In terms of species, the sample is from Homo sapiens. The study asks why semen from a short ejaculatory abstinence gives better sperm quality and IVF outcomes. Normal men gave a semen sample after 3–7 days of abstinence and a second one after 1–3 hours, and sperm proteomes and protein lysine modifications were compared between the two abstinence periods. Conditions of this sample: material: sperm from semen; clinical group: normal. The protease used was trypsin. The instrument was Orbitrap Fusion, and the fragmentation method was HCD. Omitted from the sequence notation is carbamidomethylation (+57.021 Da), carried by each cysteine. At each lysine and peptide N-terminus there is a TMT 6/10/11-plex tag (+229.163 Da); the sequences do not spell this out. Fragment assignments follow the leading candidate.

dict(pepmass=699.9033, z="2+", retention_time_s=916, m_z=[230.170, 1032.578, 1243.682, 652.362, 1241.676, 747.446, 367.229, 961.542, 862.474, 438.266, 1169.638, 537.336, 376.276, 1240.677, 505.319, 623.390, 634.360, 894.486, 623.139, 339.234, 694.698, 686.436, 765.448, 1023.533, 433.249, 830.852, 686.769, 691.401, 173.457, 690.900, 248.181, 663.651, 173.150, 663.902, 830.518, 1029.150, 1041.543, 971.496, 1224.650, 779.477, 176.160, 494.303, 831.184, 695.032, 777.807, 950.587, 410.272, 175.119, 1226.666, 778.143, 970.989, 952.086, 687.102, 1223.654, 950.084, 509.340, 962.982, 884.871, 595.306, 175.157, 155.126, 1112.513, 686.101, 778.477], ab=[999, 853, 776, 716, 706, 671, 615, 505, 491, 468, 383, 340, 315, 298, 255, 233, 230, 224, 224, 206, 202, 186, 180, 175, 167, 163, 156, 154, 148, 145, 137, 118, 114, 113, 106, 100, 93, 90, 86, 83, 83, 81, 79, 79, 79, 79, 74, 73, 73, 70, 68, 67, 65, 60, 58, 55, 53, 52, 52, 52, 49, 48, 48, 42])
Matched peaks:
230.170 → intact tag
339.234 → a_1
367.229 → b_1
376.276 → y_1
410.272 → a_2
438.266 → b_2
505.319 → y_2
509.340 → a_3
537.336 → b_3
634.360 → y_3
652.362 → b_4
690.900 → precursor-H2O++
691.401 → precursor-H2O++ isotope
747.446 → y_4
765.448 → b_5
862.474 → y_5
894.486 → b_6
961.542 → y_6
1023.533 → b_7
1032.578 → y_7
Candidates:
1. HAVDIEEK [0.99]
Calculated mass: 1397.7920 Da
Error: +0.0 ppm
Bond coverage: 7 of 7
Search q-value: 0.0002
Protein: Septin-4 (SEPTIN4, O43236)
Location: 191-198